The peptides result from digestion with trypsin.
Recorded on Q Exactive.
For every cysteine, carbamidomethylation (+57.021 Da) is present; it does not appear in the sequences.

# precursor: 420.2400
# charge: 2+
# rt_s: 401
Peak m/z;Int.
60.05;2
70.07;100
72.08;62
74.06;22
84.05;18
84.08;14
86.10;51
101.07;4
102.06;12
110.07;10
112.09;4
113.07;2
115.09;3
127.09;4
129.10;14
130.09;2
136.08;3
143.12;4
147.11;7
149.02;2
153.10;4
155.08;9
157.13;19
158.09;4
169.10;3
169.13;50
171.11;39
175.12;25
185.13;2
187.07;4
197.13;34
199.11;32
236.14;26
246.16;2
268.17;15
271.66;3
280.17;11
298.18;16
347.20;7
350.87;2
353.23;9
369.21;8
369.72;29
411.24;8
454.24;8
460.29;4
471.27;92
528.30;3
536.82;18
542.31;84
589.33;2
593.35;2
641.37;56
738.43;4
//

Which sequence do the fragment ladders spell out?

The precursor, m/z 420.2400 with charge state 2+, has neutral mass 838.465 Da.

Here is the y series, read from the C-terminus and starting from water plus a proton (19.018):
y1 175.12: +156.10 = R
y? 471.27: +296.15 = an unresolved gap
y? 542.31: +71.04 = A
y? 641.37: +99.06 = V
y? 738.43: +97.06 = P
The last y ion falls 101.04 short of MH+, which corresponds to T

Reading from the N-terminal end, the b series starts at a proton (1.007):
b2 199.11: +198.10 = tentatively P + T, order unknown
b3 298.18: +99.07 = V
b4 369.21: +71.03 = A

Result: TPVA(296.15 Da)R, incomplete where a mass is shown.

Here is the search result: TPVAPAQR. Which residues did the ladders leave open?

The gap of 296.15 is PAQ, calculated 296.148.
Its calculated mass is 838.466 Da, and the precursor gives 838.465.

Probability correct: 0.98
Fragment annotation: y1 (175.12), y4 (471.27), y4²⁺ (236.14), y5 (542.31), y5²⁺ (271.66), y6 (641.37), y7 (738.43), y7²⁺ (369.72), b2 (199.11), b3 (298.18), b4 (369.21), y1-NH3 (158.09), y4-NH3 (454.24), b3-H2O (280.17), a1 (74.06), a2 (171.11), prec-H2O²⁺ (411.24), internal AP (169.10), internal PV-CO (169.13), internal PV (197.13), internal PVA (268.17), imm P (70.07), imm V (72.08), imm Q-NH3 (84.05), imm Q (101.07), imm R-NH3 (112.09)